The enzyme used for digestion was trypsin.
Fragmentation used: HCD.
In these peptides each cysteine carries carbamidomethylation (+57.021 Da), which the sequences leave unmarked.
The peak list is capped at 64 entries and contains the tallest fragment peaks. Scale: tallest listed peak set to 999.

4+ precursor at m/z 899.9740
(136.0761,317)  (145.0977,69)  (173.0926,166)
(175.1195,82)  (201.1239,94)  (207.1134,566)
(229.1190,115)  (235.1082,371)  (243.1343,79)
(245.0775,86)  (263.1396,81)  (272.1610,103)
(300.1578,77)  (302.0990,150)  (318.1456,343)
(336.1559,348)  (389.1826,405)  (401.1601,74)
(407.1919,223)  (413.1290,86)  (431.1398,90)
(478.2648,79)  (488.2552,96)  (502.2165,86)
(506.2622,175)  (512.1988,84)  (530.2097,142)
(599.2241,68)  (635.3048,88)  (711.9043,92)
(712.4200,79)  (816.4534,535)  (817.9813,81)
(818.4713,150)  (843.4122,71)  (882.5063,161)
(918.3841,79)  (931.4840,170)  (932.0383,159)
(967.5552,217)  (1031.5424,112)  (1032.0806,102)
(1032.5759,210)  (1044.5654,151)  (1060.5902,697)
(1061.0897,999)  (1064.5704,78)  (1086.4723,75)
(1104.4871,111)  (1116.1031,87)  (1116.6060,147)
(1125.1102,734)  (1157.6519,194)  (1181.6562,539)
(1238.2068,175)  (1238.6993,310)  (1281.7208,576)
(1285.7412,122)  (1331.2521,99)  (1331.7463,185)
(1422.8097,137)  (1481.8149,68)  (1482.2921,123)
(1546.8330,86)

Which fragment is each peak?
175.1195 = y1 +R | 816.4534 = y6 | 931.4840 = y7 +D | 1044.5654 = y8 +L | 1157.6519 = y9 +L | 1285.7412 = y10 +K | 1422.8097 = y11 +H | 711.9043 = y11^2 | 817.9813 = y13^2 +VI | 882.5063 = y14^2 +E | 932.0383 = y15^2 +V | 967.5552 = y16^2 +A | 1032.0806 = y17^2 +E | 1060.5902 = y18^2 +G | 1125.1102 = y19^2 +E | 1181.6562 = y20^2 +L | 1238.2068 = y21^2 +L | 1281.7208 = y22^2 +S | 1331.2521 = y23^2 +V | 235.1082 = b2 +AY | 336.1559 = b3 +T | 407.1919 = b4 +A | 506.2622 = b5 +V | 635.3048 = b6 +E | 1116.1031 = y19-H2O^2 | 1116.6060 = y19-NH3^2 | 318.1456 = b3-H2O | 389.1826 = b4-H2O | 488.2552 = b5-H2O | 918.3841 = b9-H2O | 1104.4871 = b11-H2O | 207.1134 = a2 | 478.2648 = a5 | 145.0977 = TA-CO internal | 173.0926 = TA internal | 201.1239 = SL internal | 229.1190 = VE internal | 243.1343 = LE internal | 245.0775 = DE internal | 272.1610 = TAV internal | 300.1578 = AVE internal | 302.0990 = EGD internal | 431.1398 = EGDE internal | 136.0761 = immonium Y | 1032.5759 = y17^2 M+1 | 1061.0897 = y18^2 M+1 | 1238.6993 = y21^2 M+1 | 1331.7463 = y23^2 M+1

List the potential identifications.
  AYTAVEGDEVSLLEGEAVEVIHKLLDGWWVIR - confident, 99%

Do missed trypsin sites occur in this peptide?
It contains 1, located after K23.